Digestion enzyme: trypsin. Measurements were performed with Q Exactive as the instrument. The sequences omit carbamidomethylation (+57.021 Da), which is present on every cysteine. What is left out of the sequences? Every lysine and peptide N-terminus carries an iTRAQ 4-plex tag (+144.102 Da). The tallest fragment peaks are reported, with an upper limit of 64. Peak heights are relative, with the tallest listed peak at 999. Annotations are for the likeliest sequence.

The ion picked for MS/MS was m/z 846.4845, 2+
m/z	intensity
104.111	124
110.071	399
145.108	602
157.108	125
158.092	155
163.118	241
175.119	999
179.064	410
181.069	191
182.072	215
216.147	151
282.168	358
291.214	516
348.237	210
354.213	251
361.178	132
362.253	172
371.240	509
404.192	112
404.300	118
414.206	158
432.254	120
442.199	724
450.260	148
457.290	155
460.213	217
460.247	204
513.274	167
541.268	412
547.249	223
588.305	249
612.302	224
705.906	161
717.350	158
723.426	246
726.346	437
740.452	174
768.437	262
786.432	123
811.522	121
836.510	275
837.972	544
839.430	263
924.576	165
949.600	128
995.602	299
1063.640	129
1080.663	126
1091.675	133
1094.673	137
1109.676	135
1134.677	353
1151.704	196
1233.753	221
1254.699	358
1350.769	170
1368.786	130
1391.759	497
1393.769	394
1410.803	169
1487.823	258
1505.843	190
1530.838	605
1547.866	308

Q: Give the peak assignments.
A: 175.119 [y1], 371.240 [y3], 740.452 [y7], 1080.663 [y10], 1151.704 [y11], 1410.803 [y13], 705.906 [y13^2+], 282.168 [b1], 442.199 [b2], 541.268 [b3], 612.302 [b4], 726.346 [b5], 839.430 [b6], 157.108 [y1-H2O], 158.092 [y1-NH3], 354.213 [y3-NH3], 723.426 [y7-NH3], 836.510 [y8-NH3], 949.600 [y9-NH3], 1063.640 [y10-NH3], 1134.677 [y11-NH3], 1233.753 [y12-NH3], 1393.769 [y13-NH3], 414.206 [a2], 513.274 [a3], 837.972 [precursor-NH3^2+], 110.071 [imm(H)], 145.108 [tag ion]

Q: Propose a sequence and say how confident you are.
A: HCVANLLGGVRPVR - very strong, 99%

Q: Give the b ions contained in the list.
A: b1, b2, b3, b4, b5 and b6.